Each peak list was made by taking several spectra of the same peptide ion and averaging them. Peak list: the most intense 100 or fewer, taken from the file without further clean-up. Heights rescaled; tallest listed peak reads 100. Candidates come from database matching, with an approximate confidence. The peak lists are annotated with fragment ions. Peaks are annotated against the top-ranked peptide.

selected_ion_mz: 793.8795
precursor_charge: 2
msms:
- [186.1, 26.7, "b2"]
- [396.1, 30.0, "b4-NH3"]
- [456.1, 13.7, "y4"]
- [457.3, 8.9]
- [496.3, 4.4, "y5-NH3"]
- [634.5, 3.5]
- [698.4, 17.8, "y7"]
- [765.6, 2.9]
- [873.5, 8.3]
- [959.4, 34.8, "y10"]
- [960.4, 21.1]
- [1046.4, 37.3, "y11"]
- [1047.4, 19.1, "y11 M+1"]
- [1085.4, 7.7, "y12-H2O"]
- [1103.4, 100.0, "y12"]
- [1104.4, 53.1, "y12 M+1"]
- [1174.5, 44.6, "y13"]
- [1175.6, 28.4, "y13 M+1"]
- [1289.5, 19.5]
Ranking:
#1 QGLNAGSSSSANGPSPR (0.99)
Modifications: none; Calculated monoisotopic mass: 1585.7445 Da; Share of listed intensity explained: 87%; Order taken from the database: Q1-G2, L3-N4, A11-G13, P14-R17

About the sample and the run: Sample: Zea mays. Peptides were fragmented with HCD. Fragment m/z values are accurate only to about 0.5.